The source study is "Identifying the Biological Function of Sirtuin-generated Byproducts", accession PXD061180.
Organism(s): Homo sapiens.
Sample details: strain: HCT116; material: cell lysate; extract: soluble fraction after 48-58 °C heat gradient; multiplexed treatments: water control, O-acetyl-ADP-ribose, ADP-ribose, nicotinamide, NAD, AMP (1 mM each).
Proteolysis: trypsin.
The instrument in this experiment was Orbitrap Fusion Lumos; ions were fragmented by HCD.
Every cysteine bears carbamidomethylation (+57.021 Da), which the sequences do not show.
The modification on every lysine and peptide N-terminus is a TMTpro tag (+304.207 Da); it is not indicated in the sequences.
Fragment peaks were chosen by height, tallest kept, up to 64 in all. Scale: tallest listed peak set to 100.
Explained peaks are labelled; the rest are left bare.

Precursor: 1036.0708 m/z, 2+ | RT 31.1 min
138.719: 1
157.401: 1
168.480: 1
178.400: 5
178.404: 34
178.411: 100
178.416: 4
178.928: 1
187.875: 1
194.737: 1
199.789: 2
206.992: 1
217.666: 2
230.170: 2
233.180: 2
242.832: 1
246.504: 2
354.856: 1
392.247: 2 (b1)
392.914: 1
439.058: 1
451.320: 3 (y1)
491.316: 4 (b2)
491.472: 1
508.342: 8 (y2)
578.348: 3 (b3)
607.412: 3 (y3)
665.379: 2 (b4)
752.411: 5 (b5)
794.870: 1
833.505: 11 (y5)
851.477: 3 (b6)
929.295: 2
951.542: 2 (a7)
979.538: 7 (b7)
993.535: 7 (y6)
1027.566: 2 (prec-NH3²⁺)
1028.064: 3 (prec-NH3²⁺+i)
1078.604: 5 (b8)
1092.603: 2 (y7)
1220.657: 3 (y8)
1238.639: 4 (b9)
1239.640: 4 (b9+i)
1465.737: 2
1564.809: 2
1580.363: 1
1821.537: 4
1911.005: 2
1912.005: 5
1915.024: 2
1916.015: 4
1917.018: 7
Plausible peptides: {"SVSSSVQVCPEVGK": 0.99}
Molecular formula: C76[13C]14H153N19[15N]4O29S
Calculated monoisotopic mass: 2070.1276 Da
Bond coverage: 12 of 13
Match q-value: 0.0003
Protein match: Putative RNA polymerase II subunit B1 CTD phosphatase RPAP2 (RPAP2, Q8IXW5)
Protein positions: 350-363
Order taken from the database: P10-E11